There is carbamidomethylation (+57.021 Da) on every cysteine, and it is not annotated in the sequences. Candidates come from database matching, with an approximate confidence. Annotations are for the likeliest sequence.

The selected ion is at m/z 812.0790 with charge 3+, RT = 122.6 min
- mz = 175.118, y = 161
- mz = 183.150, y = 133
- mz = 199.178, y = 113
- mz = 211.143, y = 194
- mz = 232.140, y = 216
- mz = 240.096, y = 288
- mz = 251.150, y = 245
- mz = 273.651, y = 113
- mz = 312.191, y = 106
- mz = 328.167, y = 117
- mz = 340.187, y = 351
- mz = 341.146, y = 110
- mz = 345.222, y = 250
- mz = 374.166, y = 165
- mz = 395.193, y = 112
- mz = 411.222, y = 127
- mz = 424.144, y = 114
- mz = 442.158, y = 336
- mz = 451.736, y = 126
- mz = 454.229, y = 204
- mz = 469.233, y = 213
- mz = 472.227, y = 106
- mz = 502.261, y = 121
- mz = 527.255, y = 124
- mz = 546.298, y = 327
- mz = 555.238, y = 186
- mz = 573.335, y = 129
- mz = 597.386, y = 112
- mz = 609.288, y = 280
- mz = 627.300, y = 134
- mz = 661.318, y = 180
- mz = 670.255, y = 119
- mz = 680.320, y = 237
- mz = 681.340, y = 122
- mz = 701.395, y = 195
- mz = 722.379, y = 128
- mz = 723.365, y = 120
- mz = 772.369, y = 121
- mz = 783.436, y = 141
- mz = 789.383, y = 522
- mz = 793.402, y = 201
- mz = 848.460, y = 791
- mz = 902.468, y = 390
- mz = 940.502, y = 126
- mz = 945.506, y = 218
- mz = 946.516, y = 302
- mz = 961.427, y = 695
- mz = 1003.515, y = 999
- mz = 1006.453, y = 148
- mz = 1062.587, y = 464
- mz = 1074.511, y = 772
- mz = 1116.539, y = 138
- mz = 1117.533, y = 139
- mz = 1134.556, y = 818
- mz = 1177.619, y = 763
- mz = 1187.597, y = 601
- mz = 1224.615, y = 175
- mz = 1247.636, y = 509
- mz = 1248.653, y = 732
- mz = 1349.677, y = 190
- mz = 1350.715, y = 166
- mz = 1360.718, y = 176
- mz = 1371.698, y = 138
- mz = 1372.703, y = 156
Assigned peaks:
- 546.298: y4
- 273.651: y4(2+)
- 661.318: y5 +D
- 789.383: y6 +Q
- 395.193: y6(2+)
- 902.468: y7 +L
- 451.736: y7(2+)
- 1003.515: y8 +T
- 502.261: y8(2+)
- 1134.556: y9 +M
- 1247.636: y10 +L
- 1360.718: y11 +I
- 940.502: y15(2+)
- 240.096: b2 +(pyro)-QQ
- 442.158: b4 +SD
- 555.238: b5 +L
- 670.255: b6 +D
- 961.427: b8 +KY
- 1074.511: b9 +I
- 1187.597: b10 +I
- 772.369: y6-NH3
- 1116.539: y9-H2O
- 1117.533: y9-NH3
- 424.144: b4-H2O
Best hit: (pyro)-QQSDLDKYIILMTLQDRNEK
Match confidence: very high, 99%
Mass error: -2.4 ppm
Intensity explained: 47%
Bond coverage: 13 of 19
From protein: NADP-dependent malic enzyme, mitochondrial (ME3, Q16798)
Residues: 100-119
Organism: Homo sapiens
Residues the ladder does not order: Q1-Q2, S3-D4, K7-Y8, R17-K20

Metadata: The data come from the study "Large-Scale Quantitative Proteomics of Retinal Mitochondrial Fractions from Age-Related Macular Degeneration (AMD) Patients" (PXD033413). The analysed material came from Homo sapiens. The digesting enzyme was trypsin. Run on Orbitrap Fusion Lumos.